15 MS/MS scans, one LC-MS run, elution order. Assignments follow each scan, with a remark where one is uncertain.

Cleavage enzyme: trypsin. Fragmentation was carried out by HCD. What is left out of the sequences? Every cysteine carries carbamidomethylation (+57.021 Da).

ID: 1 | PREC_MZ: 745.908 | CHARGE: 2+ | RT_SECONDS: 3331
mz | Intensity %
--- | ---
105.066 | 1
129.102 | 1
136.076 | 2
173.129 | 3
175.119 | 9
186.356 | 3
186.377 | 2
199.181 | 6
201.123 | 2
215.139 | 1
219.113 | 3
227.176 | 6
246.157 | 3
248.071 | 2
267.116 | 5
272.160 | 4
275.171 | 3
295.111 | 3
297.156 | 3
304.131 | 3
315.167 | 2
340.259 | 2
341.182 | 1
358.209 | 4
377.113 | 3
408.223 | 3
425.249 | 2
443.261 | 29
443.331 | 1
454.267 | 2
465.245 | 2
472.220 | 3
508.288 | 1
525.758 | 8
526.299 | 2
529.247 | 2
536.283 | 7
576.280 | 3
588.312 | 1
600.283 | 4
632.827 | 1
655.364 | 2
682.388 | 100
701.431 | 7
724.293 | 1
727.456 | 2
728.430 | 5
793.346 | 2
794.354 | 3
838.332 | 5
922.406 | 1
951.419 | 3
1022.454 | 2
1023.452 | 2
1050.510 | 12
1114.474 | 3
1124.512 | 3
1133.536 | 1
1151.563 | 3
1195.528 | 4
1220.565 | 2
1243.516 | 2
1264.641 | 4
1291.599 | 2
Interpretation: IILTPNNHGELNR (prob. 90%)
Modifications: none | Elemental formula: C64H107N21O20 | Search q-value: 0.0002
Marked peaks: 175.119 is y1, 199.181 is a2, 227.176 is b2, 340.259 is b3, 525.758 is y9^2+, 536.283 is b10-18^2+, 576.280 is y10^2+, 588.312 is y5, 632.827 is y11^2+, 1050.510 is y9, 1133.536 is y10-18, 1151.563 is y10, 1264.641 is y11

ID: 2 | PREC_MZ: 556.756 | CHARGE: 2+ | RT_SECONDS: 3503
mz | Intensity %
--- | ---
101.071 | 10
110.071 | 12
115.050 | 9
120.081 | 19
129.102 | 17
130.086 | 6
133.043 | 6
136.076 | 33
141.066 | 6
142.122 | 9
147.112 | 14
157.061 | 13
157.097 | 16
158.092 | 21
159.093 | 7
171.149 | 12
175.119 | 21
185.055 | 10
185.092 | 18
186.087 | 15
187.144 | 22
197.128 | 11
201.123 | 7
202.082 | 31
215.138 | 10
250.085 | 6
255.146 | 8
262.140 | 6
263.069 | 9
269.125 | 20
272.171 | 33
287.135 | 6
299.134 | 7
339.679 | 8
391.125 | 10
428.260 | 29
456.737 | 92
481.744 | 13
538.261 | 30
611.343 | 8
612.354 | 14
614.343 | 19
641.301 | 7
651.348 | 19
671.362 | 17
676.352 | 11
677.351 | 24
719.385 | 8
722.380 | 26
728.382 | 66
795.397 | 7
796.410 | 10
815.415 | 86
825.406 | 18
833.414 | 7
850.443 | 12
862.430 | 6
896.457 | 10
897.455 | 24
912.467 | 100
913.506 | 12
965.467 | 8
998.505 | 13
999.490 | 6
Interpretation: M[Oxidation]DQAISFER (prob. 99%)
Modifications: oxidation on M1 | Elemental formula: C46H73N13O17S | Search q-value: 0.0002
Marked peaks: 101.071 is imm. Q, 120.081 is imm. F, 158.092 is y1-17, 175.119 is y1, 263.069 is b2, 287.135 is y2-17, 391.125 is b3, 538.261 is y4, 651.348 is y5, 722.380 is y6, 833.414 is y7-17, 850.443 is y7, 965.467 is y8

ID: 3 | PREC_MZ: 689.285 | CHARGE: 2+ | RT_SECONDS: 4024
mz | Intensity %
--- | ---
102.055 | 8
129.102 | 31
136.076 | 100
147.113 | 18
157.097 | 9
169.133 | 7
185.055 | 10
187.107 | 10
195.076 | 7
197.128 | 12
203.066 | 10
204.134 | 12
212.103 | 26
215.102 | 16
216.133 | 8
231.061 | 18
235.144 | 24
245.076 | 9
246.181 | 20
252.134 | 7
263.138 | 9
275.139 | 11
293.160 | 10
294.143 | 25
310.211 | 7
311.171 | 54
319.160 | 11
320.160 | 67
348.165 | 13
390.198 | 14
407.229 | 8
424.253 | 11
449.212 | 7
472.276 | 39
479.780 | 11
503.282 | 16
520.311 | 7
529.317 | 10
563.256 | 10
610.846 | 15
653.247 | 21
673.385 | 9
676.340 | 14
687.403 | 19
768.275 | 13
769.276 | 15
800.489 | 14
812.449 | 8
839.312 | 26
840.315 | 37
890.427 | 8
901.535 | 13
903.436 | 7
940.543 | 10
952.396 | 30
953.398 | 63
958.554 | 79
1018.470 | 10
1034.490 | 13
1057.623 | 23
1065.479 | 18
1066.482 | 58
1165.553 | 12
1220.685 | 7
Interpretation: DDEDDDGILADGK (prob. 90%)
Modifications: none | Elemental formula: C54H84N14O28 | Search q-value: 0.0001
Marked peaks: 102.055 is imm. E, 129.102 is y1-18, 147.113 is y1, 187.107 is y2-17, 203.066 is a2, 204.134 is y2, 231.061 is b2, 319.160 is y3, 390.198 is y4, 503.282 is y5, 673.385 is y7, 903.436 is y9, 1018.470 is y10

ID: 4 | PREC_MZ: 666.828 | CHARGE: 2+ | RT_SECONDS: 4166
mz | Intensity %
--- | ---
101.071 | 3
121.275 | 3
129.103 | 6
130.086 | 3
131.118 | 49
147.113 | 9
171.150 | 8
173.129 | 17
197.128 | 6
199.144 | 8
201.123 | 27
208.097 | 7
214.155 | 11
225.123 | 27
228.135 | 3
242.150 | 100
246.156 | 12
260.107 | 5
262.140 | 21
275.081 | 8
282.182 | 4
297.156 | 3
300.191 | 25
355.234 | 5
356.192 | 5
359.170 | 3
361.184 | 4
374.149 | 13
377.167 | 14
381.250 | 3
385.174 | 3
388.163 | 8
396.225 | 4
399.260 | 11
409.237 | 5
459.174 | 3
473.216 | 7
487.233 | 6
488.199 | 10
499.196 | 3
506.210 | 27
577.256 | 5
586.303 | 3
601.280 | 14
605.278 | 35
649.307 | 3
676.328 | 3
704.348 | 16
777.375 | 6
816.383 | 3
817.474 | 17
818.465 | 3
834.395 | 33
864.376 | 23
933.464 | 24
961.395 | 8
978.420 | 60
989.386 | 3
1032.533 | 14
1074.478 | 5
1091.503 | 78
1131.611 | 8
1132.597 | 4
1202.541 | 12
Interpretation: LQINCVVEDDK (prob. 99%)
Modifications: only the fixed ones | Elemental formula: C55H93N15O21S | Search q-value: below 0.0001
Marked peaks: 101.071 is imm. Q, 129.103 is y1-18, 130.086 is y1-17, 147.113 is y1, 171.150 is internal-VV-28, 199.144 is internal-VV, 214.155 is a2, 225.123 is b2-17, 228.135 is internal-IN, 242.150 is b2, 260.107 is internal-CV, 262.140 is y2, 275.081 is internal-NC, 355.234 is b3, 356.192 is internal-QIN, 374.149 is internal-NCV, 377.167 is y3, 388.163 is internal-INC, 459.174 is internal-VEDD, 473.216 is internal-NCVV, 487.233 is internal-INCV, 488.199 is y4-18, 506.210 is y4, 601.280 is y10-18^2+, 605.278 is y5, 704.348 is y6, 864.376 is y7, 961.395 is y8-17, 978.420 is y8, 1074.478 is y9-17, 1091.503 is y9, 1202.541 is y10-17

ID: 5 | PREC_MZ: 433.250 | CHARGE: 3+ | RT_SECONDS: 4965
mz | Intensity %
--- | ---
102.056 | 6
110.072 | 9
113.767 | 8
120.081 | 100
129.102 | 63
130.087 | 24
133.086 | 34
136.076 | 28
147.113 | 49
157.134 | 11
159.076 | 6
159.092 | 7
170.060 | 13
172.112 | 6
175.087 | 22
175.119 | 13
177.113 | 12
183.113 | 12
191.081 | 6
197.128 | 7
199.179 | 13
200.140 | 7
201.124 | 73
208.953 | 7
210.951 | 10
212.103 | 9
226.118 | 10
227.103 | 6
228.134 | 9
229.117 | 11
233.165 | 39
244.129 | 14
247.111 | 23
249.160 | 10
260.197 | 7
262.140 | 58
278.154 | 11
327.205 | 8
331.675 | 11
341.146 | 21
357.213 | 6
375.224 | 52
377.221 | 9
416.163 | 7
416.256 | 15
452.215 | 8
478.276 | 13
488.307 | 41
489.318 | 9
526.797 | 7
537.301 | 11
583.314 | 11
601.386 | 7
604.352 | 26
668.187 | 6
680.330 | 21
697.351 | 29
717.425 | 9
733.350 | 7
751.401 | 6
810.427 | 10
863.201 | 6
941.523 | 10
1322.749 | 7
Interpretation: DIKPENILLDK (prob. 70%) / DLKPENILLDK (prob. 30%)
Marked peaks, assuming the first: 102.056 is imm. E, 129.102 is y1-18, 130.087 is y1-17, 147.113 is y1, 201.124 is a2, 229.117 is b2, 244.129 is y2-18, 262.140 is y2, 341.146 is internal-PEN, 357.213 is b3, 375.224 is y3, 488.307 is y4, 526.797 is y9-17^2+, 583.314 is b5, 601.386 is y5, 680.330 is b6-17, 697.351 is b6, 810.427 is b7, 941.523 is y8

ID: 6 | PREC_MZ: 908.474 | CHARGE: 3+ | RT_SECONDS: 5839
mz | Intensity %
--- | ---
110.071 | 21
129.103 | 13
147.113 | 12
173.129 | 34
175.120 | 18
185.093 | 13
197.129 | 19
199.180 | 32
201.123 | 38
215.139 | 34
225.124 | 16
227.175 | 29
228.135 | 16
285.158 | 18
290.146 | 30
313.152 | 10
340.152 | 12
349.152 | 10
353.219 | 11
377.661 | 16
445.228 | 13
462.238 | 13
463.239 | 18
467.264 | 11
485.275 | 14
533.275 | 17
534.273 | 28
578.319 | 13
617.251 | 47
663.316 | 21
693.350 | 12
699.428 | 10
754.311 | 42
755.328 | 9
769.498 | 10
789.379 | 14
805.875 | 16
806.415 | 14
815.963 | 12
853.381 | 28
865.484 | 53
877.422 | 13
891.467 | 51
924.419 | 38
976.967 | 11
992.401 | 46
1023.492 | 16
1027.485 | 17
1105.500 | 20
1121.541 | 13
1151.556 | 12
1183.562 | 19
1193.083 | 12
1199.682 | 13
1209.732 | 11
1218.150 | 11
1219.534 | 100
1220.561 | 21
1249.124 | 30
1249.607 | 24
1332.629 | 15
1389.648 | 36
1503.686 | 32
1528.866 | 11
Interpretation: LIIATTRPETIFGDTAVAVHPDDDR (prob. 90%)
Modifications: none | Elemental formula: C119H191N33O40 | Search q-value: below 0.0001
Marked peaks: 110.071 is imm. H, 175.120 is y1, 199.180 is a2, 227.175 is b2, 290.146 is y2, 377.661 is y6^2+, 617.251 is y5, 754.311 is y6, 769.498 is b7, 805.875 is y15-17^2+, 853.381 is y7, 924.419 is y8, 1023.492 is y9, 1183.562 is y22-18^2+, 1209.732 is b11, 1249.124 is y23^2+, 1528.866 is b14

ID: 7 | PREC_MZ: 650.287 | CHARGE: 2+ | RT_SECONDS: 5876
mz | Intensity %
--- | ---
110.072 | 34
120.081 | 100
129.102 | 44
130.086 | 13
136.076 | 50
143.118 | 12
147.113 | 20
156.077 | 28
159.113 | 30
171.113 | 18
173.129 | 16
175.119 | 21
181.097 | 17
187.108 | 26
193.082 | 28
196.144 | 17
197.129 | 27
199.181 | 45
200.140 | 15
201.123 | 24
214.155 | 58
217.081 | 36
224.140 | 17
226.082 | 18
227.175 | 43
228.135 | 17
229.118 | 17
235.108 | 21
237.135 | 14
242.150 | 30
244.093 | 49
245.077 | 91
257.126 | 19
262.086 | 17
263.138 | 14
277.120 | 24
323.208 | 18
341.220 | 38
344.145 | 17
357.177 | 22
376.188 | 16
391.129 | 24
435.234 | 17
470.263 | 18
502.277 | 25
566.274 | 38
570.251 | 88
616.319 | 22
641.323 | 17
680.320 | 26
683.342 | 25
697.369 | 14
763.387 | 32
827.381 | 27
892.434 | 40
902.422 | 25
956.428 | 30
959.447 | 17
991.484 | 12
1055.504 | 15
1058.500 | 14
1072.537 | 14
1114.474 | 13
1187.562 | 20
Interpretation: DEVEFNPFM[Oxidation]R (prob. 99%)
Modifications: oxidation on M9 | Elemental formula: C57H82N14O19S | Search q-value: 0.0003
Marked peaks: 120.081 is imm. F, 175.119 is y1, 217.081 is a2, 245.077 is b2, 344.145 is b3, 376.188 is internal-VEF, 502.277 is y4-64, 566.274 is y4, 616.319 is y5-64, 680.320 is y5, 763.387 is y6-64, 827.381 is y6, 892.434 is y7-64, 956.428 is y7, 1055.504 is y8

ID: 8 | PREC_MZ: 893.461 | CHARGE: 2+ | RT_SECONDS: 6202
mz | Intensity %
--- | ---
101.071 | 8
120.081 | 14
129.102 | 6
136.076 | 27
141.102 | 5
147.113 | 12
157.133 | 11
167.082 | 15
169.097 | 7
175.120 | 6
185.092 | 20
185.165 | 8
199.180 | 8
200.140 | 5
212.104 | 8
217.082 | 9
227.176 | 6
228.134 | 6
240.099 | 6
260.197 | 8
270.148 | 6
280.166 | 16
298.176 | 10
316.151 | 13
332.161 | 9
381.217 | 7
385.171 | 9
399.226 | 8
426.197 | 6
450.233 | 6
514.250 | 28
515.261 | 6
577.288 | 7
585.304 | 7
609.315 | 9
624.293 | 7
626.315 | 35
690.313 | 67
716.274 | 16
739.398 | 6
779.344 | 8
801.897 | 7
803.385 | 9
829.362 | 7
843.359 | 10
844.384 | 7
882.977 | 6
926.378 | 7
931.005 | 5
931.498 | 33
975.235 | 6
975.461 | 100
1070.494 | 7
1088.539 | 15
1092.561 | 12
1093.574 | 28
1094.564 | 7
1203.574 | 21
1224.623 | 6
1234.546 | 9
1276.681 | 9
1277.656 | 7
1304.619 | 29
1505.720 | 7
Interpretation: ALPSITDIPVSDDSDIK (prob. 99%)
Modifications: none | Elemental formula: C77H128N18O30 | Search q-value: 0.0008
Marked peaks: 129.102 is y1-18, 147.113 is y1, 157.133 is a2, 260.197 is y2, 280.166 is internal-LPS-18, 298.176 is internal-LPS, 316.151 is internal-SDI, 399.226 is internal-PSIT, 514.250 is internal-PSITD, 577.288 is y5, 779.344 is y7, 975.461 is y9, 1088.539 is y10, 1203.574 is y11, 1304.619 is y12

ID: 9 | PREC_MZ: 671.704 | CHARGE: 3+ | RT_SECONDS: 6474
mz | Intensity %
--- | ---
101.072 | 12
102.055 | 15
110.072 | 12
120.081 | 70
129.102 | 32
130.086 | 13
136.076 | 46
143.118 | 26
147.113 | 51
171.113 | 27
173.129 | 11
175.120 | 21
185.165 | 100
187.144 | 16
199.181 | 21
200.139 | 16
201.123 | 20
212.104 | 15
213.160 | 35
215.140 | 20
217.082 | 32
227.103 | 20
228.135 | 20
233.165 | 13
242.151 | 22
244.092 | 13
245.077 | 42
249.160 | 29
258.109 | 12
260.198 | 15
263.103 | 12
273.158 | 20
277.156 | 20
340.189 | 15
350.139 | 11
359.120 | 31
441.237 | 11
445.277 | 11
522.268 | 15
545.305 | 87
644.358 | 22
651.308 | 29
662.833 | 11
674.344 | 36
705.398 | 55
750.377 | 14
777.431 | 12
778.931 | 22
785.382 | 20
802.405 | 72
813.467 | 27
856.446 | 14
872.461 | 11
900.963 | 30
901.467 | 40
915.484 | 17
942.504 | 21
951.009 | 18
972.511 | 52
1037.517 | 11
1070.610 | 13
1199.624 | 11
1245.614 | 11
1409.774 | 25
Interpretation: IVDEFPELKEPVEDIIK (prob. 90%)
Modifications: none | Elemental formula: C93H149N19O30 | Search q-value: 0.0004
Marked peaks: 102.055 is imm. E, 120.081 is imm. F, 129.102 is y1-18, 130.086 is y1-17, 147.113 is y1, 185.165 is a2, 187.144 is y3^2+, 213.160 is b2, 260.198 is y2, 340.189 is internal-PEL, 705.398 is y12^2+, 778.931 is y13^2+, 813.467 is y7, 900.963 is y15^2+, 901.467 is y15^2+ M+1, 942.504 is y8, 1070.610 is y9, 1409.774 is y12
Probably mixed in: DENLTLENLGIQEPSSVR [z=3] - 175.120 is y1, 245.077 is b2, 359.120 is b3, 545.305 is y5, 674.344 is y6, 802.405 is y7, 915.484 is y8, 972.511 is y9

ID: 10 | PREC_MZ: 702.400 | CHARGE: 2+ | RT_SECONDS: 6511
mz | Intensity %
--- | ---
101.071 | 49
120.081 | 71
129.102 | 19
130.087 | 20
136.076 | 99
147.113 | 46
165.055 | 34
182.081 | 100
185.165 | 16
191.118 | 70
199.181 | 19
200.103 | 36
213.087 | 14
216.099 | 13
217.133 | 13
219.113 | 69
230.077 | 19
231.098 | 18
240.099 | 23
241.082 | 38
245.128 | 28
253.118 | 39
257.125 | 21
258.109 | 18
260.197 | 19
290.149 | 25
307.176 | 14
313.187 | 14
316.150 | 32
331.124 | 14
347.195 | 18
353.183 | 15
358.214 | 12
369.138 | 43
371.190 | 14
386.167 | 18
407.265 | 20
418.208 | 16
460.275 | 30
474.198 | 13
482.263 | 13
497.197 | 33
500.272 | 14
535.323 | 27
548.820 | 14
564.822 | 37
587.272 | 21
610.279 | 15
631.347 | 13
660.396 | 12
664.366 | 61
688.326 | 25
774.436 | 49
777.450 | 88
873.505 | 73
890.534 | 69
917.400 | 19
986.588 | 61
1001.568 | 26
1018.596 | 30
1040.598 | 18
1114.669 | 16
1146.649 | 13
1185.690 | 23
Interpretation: AFAQLVNTVLAEK (prob. 99%)
Modifications: none | Elemental formula: C64H106N16O19 | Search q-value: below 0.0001
Marked peaks: 101.071 is imm. Q, 120.081 is imm. F, 129.102 is y1-18, 130.087 is y1-17, 147.113 is y1, 191.118 is a2, 219.113 is b2, 290.149 is b3, 313.187 is internal-AQL, 347.195 is y3, 418.208 is b4, 460.275 is y4, 548.820 is y10-18^2+, 660.396 is y6, 774.436 is y7, 873.505 is y8, 986.588 is y9, 1185.690 is y11

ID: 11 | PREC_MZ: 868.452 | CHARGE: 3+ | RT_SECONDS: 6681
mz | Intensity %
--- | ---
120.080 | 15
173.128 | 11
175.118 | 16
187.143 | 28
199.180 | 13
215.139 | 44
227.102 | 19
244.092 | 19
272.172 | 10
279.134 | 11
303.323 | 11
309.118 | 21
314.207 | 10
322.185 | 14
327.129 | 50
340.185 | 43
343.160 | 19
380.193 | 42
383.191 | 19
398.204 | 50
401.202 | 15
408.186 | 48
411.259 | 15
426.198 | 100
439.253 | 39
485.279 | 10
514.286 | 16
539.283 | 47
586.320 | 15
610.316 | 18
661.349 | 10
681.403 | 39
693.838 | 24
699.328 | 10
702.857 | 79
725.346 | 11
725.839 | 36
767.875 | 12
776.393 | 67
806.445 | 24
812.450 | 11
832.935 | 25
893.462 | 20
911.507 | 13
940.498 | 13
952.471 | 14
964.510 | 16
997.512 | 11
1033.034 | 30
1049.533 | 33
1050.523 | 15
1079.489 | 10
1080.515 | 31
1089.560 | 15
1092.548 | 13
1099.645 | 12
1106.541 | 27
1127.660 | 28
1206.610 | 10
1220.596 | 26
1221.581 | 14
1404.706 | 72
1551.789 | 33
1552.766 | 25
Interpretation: [Gln->pyro-Glu]-QNTVIADTLIFPTNQASPHHIFR (prob. 99%)
Modifications: cyclisation to pyroglutamate on the N-terminus | Elemental formula: C118H179N33O34 | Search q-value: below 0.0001
Marked peaks: 120.080 is imm. F, 175.118 is y1, 187.143 is internal-TL-28, 215.139 is internal-TL, 309.118 is b3-18, 314.207 is internal-TVI, 322.185 is y2, 327.129 is b3, 398.204 is a4, 401.202 is internal-IADT, 408.186 is b4-18, 426.198 is b4, 539.283 is b5, 610.316 is b6, 702.857 is y12^2+, 725.346 is b7, 767.875 is y13-17^2+, 776.393 is y13^2+, 806.445 is y6, 832.935 is y14^2+, 893.462 is y7, 964.510 is y8, 997.512 is y17^2+, 1033.034 is y18^2+, 1206.610 is y10, 1404.706 is y12, 1551.789 is y13

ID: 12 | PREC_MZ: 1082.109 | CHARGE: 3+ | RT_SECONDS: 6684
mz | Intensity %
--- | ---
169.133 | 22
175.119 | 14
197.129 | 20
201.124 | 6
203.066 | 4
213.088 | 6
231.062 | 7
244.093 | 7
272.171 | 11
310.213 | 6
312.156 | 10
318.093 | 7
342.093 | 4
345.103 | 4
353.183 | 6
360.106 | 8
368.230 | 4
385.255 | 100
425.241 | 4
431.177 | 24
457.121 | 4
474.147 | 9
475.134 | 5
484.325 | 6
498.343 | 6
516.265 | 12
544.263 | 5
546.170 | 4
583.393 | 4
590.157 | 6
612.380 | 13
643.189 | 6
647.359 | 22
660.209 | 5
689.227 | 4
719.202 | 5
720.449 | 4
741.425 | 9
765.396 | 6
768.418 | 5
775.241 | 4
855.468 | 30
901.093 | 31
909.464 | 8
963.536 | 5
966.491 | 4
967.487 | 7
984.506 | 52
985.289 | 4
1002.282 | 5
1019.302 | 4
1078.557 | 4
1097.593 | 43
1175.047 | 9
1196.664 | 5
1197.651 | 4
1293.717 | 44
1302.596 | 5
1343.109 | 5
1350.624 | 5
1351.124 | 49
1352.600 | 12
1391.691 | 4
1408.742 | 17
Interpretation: DDNEGEDDEEDDEDDVDPVIENENIPLR (prob. 99%)
Modifications: none | Elemental formula: C129H194N34O64 | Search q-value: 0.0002
Marked peaks: 169.133 is internal-PV-28, 175.119 is y1, 197.129 is internal-PV, 203.066 is a2, 213.088 is internal-DP, 231.062 is b2, 244.093 is internal-NE, 310.213 is internal-PVI, 312.156 is internal-VDP, 342.093 is internal-EDD-18, 345.103 is b3, 360.106 is internal-EDD, 368.230 is y3-17, 385.255 is y3, 425.241 is internal-DPVI, 457.121 is b4-17, 474.147 is b4, 475.134 is internal-DDED, 498.343 is y4, 612.380 is y5, 643.189 is b6-17, 647.359 is y11^2+, 660.209 is b6, 741.425 is y6, 775.241 is b7, 855.468 is y7, 966.491 is y8-18, 967.487 is y8-17, 984.506 is y8, 1002.282 is b9-17, 1019.302 is b9, 1097.593 is y9, 1196.664 is y10, 1293.717 is y11, 1408.742 is y12

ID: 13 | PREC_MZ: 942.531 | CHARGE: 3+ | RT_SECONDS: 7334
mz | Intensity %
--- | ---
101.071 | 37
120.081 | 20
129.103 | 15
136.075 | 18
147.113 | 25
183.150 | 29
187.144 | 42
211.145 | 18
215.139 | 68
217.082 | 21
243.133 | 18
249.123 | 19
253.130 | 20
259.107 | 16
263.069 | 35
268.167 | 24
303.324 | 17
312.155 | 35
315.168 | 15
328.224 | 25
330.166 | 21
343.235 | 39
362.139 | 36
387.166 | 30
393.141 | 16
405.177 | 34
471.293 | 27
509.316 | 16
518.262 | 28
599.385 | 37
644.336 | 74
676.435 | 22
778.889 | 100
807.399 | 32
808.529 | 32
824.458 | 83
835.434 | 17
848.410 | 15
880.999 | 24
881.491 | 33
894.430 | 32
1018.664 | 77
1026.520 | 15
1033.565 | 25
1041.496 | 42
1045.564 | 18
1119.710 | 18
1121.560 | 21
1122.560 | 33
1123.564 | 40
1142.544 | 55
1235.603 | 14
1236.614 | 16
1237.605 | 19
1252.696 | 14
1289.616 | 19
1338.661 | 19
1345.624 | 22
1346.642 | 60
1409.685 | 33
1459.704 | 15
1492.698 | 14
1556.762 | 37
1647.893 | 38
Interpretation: TIIAGAGGAAHLPGMVAAM[Oxidation]TPLPVIGVPVK (prob. 55%) / TIIAGAGGAAHLPGM[Oxidation]VAAMTPLPVIGVPVK (prob. 35%)
Marked peaks, assuming the first: 129.103 is y1-18, 147.113 is y1, 187.144 is a2, 215.139 is b2, 328.224 is b3, 343.235 is y3, 808.529 is y8, 1018.664 is y10, 1033.565 is b12, 1119.710 is y11

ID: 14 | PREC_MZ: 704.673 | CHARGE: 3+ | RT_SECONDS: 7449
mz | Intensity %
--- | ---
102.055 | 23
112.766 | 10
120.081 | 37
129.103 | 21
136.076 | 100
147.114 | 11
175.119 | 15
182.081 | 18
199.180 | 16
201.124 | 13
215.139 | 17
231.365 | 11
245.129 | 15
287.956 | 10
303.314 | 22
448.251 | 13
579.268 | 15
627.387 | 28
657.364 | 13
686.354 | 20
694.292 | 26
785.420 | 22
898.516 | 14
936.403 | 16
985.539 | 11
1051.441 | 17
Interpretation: APVEFLQLYDLEDTDTDK (prob. 90%)
Modifications: none | Elemental formula: C94H142N20O35 | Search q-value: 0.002
Marked peaks: 102.055 is imm. E, 120.081 is imm. F, 129.103 is y1-18, 136.076 is imm. Y, 147.114 is y1, 579.268 is y5, 657.364 is b6, 694.292 is y6, 785.420 is b7, 898.516 is b8, 936.403 is y8, 1051.441 is y9

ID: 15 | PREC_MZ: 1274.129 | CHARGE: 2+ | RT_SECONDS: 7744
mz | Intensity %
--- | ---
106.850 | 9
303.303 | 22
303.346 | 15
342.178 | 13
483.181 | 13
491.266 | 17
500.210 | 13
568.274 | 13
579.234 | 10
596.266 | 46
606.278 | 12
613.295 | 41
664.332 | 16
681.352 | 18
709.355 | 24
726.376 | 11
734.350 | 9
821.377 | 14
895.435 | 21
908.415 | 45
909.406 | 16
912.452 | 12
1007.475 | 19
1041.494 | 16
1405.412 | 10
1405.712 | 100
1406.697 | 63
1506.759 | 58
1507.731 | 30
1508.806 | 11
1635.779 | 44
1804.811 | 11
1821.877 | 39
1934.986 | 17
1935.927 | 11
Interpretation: DGVNNLLWETPSTLVSSGADACIK (prob. 90%)
Modifications: only the fixed ones | Elemental formula: C109H175N29O39S | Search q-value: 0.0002
Marked peaks: 342.178 is internal-NNL, 483.181 is b5-17, 491.266 is y4, 500.210 is b5, 596.266 is b6-17, 613.295 is b6, 709.355 is b7-17, 726.376 is b7, 734.350 is y7, 821.377 is y8, 895.435 is b8-17, 908.415 is y9, 912.452 is b8, 1007.475 is y10, 1041.494 is b9, 1405.712 is y14, 1506.759 is y15, 1635.779 is y16, 1804.811 is y17-17, 1821.877 is y17, 1934.986 is y18